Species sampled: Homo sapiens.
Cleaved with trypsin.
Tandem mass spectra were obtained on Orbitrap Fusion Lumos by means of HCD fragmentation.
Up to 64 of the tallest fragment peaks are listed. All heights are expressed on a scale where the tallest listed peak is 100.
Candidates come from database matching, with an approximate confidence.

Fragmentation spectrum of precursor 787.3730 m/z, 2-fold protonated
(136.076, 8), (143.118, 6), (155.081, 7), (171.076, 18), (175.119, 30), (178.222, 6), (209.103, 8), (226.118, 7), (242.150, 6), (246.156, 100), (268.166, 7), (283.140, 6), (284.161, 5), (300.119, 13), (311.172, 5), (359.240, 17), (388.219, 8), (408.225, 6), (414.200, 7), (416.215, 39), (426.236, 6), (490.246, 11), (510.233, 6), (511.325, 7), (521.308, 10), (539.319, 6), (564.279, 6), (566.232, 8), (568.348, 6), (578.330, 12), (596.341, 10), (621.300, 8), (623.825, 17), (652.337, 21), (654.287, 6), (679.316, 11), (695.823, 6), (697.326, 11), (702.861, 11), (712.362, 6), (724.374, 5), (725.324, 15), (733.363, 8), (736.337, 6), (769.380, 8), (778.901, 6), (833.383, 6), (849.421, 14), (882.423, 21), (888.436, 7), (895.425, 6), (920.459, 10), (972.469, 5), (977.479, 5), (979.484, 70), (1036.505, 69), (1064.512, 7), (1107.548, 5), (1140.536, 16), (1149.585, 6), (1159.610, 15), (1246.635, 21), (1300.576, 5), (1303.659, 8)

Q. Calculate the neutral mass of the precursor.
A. 1572.731 Da, where the mass equals 2 times (m/z − 1.00728).

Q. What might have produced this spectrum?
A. AHNQDLGLAGSC(triox)LAR [90%]

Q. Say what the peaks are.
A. 175.119 (y1), 246.156 (y2), 359.240 (y3), 510.233 (y4), 654.287 (y6), 725.324 (y7), 895.425 (y9), 209.103 (b2), 566.232 (b5), 679.316 (b6), 736.337 (b7), 849.421 (b8), 920.459 (b9), 977.479 (b10), 1064.512 (b11), 242.150 (internal-GLA), 414.200 (internal-QDLG)

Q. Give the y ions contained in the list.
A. y1, y2, y3, y4, y6, y7 and y9.

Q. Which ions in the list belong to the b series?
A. b2, b5, b6, b7, b8, b9, b10 and b11.

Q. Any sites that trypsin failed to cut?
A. No missed cleavages.